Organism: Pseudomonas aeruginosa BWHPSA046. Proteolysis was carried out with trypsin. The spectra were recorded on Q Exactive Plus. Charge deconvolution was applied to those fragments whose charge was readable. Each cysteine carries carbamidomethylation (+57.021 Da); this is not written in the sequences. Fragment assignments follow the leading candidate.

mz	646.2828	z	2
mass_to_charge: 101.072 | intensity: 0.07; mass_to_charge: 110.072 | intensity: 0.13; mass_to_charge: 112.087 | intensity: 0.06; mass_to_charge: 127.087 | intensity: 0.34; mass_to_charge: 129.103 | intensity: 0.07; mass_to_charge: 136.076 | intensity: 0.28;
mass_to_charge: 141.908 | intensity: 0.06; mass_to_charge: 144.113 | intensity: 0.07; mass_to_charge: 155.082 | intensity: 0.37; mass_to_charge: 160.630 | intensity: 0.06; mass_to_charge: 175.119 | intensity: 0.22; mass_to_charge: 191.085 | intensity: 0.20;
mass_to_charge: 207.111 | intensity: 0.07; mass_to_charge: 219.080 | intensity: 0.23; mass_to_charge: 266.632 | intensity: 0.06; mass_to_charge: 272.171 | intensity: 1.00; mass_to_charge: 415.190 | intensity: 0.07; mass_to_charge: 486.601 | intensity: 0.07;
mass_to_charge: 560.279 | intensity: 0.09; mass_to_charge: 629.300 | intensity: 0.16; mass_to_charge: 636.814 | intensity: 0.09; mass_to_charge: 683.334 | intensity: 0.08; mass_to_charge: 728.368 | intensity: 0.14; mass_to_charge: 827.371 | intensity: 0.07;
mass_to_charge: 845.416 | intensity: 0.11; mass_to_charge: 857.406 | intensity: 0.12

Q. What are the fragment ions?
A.
| m/z | ion |
|---|---|
| 175.12 | y1 |
| 272.17 | y2 |
| 629.30 | y6 |
| 728.37 | y7 |
| 857.41 | y8 |
| 219.08 | b2 |
| 155.08 | b2-CH4SO |
| 191.09 | a2 |
| 112.09 | immonium R-NH3 |

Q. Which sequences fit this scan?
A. M(ox)ASEEVGNADPR
P(correct): 99%

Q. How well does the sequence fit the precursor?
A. Using the theoretical m/z of 646.2828, one obtains an error of 0.0 ppm.

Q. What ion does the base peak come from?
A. Peak m/z 272.171 -> y2: the last 2 residues (PR), charge 1+.

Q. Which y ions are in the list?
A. y1, y2, y6, y7 and y8.

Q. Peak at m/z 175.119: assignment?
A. The peak at m/z 175.119 is the ion y1, which here means the last residue (R), charge 1+.